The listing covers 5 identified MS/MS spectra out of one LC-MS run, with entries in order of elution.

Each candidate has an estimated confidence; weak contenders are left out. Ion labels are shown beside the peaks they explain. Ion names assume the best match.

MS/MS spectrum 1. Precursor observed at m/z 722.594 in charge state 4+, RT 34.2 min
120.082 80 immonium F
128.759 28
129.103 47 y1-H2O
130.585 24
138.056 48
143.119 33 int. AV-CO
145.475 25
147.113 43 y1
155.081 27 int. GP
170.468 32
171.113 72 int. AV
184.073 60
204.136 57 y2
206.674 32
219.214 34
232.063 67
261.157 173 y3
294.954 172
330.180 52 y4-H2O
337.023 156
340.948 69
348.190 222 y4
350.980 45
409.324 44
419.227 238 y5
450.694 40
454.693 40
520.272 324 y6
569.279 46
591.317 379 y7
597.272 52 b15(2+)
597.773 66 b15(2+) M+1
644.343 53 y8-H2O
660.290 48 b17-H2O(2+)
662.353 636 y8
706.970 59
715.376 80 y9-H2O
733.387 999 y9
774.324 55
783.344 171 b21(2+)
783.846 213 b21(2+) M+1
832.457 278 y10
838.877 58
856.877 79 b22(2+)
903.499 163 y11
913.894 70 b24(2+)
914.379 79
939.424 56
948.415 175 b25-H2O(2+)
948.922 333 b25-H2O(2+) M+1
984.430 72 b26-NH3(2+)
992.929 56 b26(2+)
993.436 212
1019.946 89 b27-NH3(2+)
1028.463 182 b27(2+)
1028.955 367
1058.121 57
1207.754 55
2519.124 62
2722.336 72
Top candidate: Q[+0.9840]KHGGGGGGGSGPSAGSGGGGFGGSAAVAAATASGGK
Reliability: good, 90%
Modifications: deamidation on Q1
Protein's organism: Homo sapiens
Measured neutral mass: 2886.347 Da

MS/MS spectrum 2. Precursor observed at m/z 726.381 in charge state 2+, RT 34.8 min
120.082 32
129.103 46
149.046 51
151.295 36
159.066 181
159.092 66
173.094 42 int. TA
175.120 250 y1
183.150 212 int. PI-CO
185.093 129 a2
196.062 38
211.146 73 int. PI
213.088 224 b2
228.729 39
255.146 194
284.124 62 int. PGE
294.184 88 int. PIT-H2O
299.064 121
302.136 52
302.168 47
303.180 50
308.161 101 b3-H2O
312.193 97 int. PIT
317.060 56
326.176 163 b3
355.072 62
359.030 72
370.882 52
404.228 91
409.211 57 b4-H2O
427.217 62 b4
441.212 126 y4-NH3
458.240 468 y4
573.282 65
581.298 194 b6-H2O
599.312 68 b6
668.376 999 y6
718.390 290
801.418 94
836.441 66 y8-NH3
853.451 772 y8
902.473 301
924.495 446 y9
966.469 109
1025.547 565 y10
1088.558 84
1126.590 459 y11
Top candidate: DPITTAGQPLPGER
Reliability: firm, 99%
Modifications: none
Measured neutral mass: 1450.747 Da

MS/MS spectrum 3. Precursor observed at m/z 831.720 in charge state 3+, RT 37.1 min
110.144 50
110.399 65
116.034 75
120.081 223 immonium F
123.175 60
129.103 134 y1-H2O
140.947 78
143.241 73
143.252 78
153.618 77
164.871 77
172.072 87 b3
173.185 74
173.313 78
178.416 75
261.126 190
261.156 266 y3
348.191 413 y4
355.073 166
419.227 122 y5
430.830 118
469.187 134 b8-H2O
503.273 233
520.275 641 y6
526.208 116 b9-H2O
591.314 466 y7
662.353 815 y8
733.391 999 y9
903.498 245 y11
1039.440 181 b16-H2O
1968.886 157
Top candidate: GGGGGGGSGPSAGSGGGGFGGSAAVAAATASGGK
Reliability: good, 90%
Modifications: none
Protein's organism: Homo sapiens
Measured neutral mass: 2492.138 Da

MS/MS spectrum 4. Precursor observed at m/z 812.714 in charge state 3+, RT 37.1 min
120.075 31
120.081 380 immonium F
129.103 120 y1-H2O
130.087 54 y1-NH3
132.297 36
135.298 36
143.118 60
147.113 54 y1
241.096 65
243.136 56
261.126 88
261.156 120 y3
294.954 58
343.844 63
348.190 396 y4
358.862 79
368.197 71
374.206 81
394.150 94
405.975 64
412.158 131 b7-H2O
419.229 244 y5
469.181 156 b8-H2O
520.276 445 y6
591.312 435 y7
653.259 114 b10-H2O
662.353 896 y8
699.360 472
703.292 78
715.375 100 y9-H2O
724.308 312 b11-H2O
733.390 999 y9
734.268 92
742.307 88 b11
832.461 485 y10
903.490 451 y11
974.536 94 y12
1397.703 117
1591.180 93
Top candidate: GGGGGGSGPSAGSGGGGFGGSAAVAAATASGGK
Reliability: good, 90%
Modifications: none
Protein's organism: Homo sapiens
Measured neutral mass: 2435.120 Da

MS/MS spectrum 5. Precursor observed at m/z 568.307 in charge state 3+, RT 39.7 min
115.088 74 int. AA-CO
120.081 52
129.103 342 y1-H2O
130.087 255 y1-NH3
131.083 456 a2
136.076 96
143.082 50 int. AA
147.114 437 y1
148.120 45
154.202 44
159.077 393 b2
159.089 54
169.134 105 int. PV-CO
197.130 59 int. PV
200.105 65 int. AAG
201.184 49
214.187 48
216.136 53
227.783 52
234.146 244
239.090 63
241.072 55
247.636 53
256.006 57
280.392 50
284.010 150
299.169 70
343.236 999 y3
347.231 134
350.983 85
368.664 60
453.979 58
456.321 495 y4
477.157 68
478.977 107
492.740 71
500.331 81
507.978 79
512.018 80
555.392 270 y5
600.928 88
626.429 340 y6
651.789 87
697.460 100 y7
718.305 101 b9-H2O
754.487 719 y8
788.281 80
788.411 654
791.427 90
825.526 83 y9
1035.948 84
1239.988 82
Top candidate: SASSSSSAAAAAGAAVLPVK
Reliability: good, 90%
Modifications: none
Protein's organism: Homo sapiens
Measured neutral mass: 1701.899 Da

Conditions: Origin (species): Homo sapiens. Method used for fragmentation: HCD.